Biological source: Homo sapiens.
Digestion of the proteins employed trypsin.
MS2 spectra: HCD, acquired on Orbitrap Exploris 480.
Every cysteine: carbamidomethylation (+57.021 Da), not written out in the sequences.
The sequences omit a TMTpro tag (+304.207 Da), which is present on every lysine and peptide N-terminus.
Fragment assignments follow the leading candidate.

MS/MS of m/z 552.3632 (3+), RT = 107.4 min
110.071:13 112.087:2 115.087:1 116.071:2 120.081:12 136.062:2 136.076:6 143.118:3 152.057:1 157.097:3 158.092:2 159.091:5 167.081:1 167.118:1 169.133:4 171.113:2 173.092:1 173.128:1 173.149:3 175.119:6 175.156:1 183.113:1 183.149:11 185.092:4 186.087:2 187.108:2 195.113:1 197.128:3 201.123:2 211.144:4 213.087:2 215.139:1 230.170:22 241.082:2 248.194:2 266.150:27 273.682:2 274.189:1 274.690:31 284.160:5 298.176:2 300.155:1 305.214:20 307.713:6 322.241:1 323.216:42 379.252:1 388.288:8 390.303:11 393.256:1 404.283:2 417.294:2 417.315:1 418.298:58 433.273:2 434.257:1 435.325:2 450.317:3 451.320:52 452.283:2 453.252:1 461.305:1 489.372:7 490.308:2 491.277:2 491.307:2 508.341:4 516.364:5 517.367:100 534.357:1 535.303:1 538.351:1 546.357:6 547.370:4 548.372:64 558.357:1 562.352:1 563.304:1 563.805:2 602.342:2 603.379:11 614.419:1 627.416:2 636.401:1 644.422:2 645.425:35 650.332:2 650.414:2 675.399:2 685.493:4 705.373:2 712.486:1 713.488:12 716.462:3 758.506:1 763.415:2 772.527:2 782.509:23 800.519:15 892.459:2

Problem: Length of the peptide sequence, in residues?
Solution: Peptide length = 10 residues.

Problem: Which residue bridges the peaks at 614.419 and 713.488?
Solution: The step is 99.069; valine (V) has residue mass 99.068 and matches it.

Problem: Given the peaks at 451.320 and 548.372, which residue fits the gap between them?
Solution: Difference 97.052, in line with proline (P) (residue mass 97.053).

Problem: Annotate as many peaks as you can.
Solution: y(1) (451.320) | y(2) (548.372) | y(2)++ (274.690) | y(3) (645.425) | y(3)++ (323.216) | y(4) (758.506) | b(1) (418.298) | b(2) (517.367) | b(3) (614.419) | b(4) (713.488) | b(5) (800.519) | y(3)-H2O (627.416) | b(5)-H2O (782.509) | a(1) (390.303) | a(2) (489.372) | a(4) (685.493) | a(5) (772.527) | prec-H2O+++ (546.357) | int(SP-CO) (157.097) | int(SP-H2O) (167.081) | int(PP-CO) (167.118) | int(VP-CO) (169.133) | int(PL-CO) (183.149) | int(SP) (185.092) | int(VS) (187.108) | int(PP) (195.113) | int(VP) (197.128) | int(PL) (211.144) | int(PVS-H2O) (266.150) | int(PVS) (284.160) | int(SPL) (298.176) | cleaved tag (305.214)

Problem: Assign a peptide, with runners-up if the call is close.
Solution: LVPVSPLPPK
Estimated probability: 0.99